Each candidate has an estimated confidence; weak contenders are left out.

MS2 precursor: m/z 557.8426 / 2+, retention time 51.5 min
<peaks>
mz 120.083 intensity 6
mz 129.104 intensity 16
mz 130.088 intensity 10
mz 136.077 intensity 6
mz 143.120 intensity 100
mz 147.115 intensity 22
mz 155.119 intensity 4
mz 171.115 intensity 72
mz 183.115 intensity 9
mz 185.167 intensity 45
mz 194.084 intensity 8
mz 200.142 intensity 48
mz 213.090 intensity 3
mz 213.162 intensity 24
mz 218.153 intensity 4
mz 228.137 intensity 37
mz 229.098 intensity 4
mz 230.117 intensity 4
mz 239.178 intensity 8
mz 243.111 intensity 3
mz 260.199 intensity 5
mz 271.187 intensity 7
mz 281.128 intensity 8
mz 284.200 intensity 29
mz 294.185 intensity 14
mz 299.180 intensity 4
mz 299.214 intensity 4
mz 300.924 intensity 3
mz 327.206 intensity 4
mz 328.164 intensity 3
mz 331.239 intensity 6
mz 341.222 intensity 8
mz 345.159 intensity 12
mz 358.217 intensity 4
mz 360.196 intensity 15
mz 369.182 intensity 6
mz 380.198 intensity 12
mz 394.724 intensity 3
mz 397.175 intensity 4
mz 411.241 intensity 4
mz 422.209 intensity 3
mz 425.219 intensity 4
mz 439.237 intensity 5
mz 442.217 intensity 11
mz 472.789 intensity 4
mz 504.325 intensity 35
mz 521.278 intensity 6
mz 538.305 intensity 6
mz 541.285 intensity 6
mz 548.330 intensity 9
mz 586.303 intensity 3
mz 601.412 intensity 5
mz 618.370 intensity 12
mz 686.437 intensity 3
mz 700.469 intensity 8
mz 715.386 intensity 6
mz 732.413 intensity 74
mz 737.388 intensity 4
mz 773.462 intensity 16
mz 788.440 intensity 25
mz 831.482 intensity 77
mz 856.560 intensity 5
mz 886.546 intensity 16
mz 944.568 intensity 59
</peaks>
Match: AVIVNNPLFK (prob. 99%)
Molecular formula: C53H87N13O13
Theoretical neutral mass: 1113.6546 Da
Error: +14.4 ppm
Intensity explained: 63%
Cleavages seen: 7 of 9
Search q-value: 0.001
Observed mass: 1113.671 Da
Order not fixed by the main ion series: A1-V2, P7-L8
Marked peaks:
<peaks>
mz 120.083 intensity 6 [immonium F]
mz 129.104 intensity 16 [y1-H2O]
mz 130.088 intensity 10 [y1-NH3]
mz 136.077 intensity 6 [?]
mz 143.120 intensity 100 [a2]
mz 147.115 intensity 22 [y1]
mz 155.119 intensity 4 [?]
mz 171.115 intensity 72 [b2]
mz 183.115 intensity 9 [?]
mz 185.167 intensity 45 [internal-VI-CO]
mz 194.084 intensity 8 [?]
mz 200.142 intensity 48 [?]
mz 213.090 intensity 3 [?]
mz 213.162 intensity 24 [internal-VI]
mz 218.153 intensity 4 [?]
mz 228.137 intensity 37 [?]
mz 229.098 intensity 4 [internal-NN]
mz 230.117 intensity 4 [?]
mz 239.178 intensity 8 [?]
mz 243.111 intensity 3 [?]
mz 260.199 intensity 5 [?]
mz 271.187 intensity 7 [?]
mz 281.128 intensity 8 [?]
mz 284.200 intensity 29 [b3]
mz 294.185 intensity 14 [y2]
mz 299.180 intensity 4 [?]
mz 299.214 intensity 4 [?]
mz 300.924 intensity 3 [?]
mz 327.206 intensity 4 [internal-IVN]
mz 328.164 intensity 3 [internal-VNN]
mz 331.239 intensity 6 [?]
mz 341.222 intensity 8 [?]
mz 345.159 intensity 12 [?]
mz 358.217 intensity 4 [internal-PLF]
mz 360.196 intensity 15 [?]
mz 369.182 intensity 6 [?]
mz 380.198 intensity 12 [?]
mz 394.724 intensity 3 [?]
mz 397.175 intensity 4 [?]
mz 411.241 intensity 4 [?]
mz 422.209 intensity 3 [?]
mz 425.219 intensity 4 [internal-VNNP]
mz 439.237 intensity 5 [internal-NNPL]
mz 442.217 intensity 11 [?]
mz 472.789 intensity 4 [y8 2+]
mz 504.325 intensity 35 [y4]
mz 521.278 intensity 6 [?]
mz 538.305 intensity 6 [?]
mz 541.285 intensity 6 [?]
mz 548.330 intensity 9 [?]
mz 586.303 intensity 3 [?]
mz 601.412 intensity 5 [?]
mz 618.370 intensity 12 [y5]
mz 686.437 intensity 3 [?]
mz 700.469 intensity 8 [?]
mz 715.386 intensity 6 [y6-NH3]
mz 732.413 intensity 74 [y6]
mz 737.388 intensity 4 [?]
mz 773.462 intensity 16 [?]
mz 788.440 intensity 25 [?]
mz 831.482 intensity 77 [y7]
mz 856.560 intensity 5 [?]
mz 886.546 intensity 16 [?]
mz 944.568 intensity 59 [y8]
</peaks>
Probable co-eluting peptide: NLLSNAGILAK/2 at m/z 557.34, with y2 = 218.153, b2 = 228.137, y3 = 331.239, b3 = 341.222, y8 = 773.462, y9 = 886.546

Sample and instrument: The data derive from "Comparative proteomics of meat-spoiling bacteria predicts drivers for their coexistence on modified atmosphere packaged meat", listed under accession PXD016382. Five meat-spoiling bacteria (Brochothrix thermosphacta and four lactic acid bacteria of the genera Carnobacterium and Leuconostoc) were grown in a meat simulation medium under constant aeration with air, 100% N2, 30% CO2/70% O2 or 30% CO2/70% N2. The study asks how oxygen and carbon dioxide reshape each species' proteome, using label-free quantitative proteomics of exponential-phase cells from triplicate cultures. The sample: material: bacterial cells; medium: meat simulation medium; time: exponential growth phase. Peptides were produced with trypsin as the protease. Fragmentation was carried out by HCD, with Q Exactive HF-X as the instrument.